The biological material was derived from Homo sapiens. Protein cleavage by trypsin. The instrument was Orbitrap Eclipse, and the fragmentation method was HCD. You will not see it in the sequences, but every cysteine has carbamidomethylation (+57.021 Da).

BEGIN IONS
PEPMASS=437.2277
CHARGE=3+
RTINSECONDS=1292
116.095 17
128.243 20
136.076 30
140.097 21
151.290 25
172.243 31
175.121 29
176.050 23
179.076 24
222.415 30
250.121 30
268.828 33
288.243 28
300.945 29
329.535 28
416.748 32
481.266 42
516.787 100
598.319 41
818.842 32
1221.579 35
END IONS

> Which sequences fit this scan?
NYAEMREKLR
Conf.: 99%

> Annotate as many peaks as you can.
175.12 -> y_1 +R, 416.75 -> y_6++, 481.27 -> y_7++ +E, 516.79 -> y_8++ +A, 598.32 -> y_9++ +Y, 250.12 -> a_2, 136.08 -> immonium Y

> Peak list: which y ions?
y1, y6, y7, y8 and y9.

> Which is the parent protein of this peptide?
Protein FAM193A (FAM193A, P78312), residues 810 to 819.